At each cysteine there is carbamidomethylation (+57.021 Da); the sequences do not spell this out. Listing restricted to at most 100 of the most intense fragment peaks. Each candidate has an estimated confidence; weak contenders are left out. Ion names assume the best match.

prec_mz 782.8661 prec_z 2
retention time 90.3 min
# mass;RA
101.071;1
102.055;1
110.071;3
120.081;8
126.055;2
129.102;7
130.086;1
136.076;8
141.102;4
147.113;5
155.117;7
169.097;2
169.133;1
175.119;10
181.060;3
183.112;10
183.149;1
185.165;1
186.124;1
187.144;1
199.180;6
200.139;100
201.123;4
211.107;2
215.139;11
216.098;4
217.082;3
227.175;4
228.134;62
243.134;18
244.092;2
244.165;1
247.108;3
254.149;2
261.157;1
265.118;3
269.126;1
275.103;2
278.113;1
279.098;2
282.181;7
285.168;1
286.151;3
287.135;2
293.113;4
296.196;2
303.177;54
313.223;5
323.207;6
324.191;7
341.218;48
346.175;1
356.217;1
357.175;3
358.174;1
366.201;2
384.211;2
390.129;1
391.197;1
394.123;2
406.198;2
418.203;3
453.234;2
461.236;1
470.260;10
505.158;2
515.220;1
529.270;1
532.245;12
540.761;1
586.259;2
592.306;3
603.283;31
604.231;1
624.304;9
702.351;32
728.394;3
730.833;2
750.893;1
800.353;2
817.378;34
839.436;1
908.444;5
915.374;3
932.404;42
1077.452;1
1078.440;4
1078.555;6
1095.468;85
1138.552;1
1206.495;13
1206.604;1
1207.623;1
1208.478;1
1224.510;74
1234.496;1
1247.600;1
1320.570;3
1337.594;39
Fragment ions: 101.071 -> imm. Q, 102.055 -> imm. E, 136.076 -> imm. Y, 175.119 -> y1, 199.180 -> internal LL-CO, 200.139 -> a2, 211.107 -> b2-NH3, 215.139 -> internal LE-CO, 216.098 -> internal DQ-CO, 227.175 -> internal LL, 228.134 -> b2, 243.134 -> internal LE, 244.092 -> internal DQ, 265.118 -> internal EY-CO, 275.103 -> internal EY-H2O, 279.098 -> internal YD, 285.168 -> y2-H2O, 286.151 -> y2-NH3, 293.113 -> internal EY, 303.177 -> y2, 313.223 -> a3, 323.207 -> b3-H2O, 324.191 -> b3-NH3, 341.218 -> b3, 356.217 -> internal LLE, 394.123 -> internal YDD, 406.198 -> internal LEY, 418.203 -> y3, 453.234 -> b4-NH3, 470.260 -> b4, 515.220 -> y4-NH3, 532.245 -> y4, 586.259 -> y5-NH3, 603.283 -> y5, 702.351 -> y6, 800.353 -> y7-NH3, 817.378 -> y7, 915.374 -> y8-NH3, 932.404 -> y8, 1077.452 -> y9-H2O, 1078.440 -> y9-NH3, 1095.468 -> y9, 1206.495 -> y10-H2O, 1224.510 -> y10, 1320.570 -> y11-NH3, 1337.594 -> y11
Sequence: NLLEYDDVANDQR
Probability correct: 99%
Modified residues: none; Chemical formula: C65H101N19O26; Theoretical neutral mass: 1563.7165 Da; Precursor error: +0.7 ppm; Intensity explained: 84%; Measured neutral mass: 1563.718 Da; Stretches of unproven order: N1-L2

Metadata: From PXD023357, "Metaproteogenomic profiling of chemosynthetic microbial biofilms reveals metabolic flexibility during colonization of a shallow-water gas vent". Recorded for this sample: organism: microbial mat metagenome (Epsilon- and Gammaproteobacteria); material: filamentous microbial biofilm; setting: shallow-water marine gas vent, about 3 m depth; extract: total protein, Laemmli buffer and urea, in-gel trypsin digest; method: label-free nanoLC-MS/MS, C18, Q Exactive HF, data-dependent acquisition. Peptides were produced with trypsin as the protease.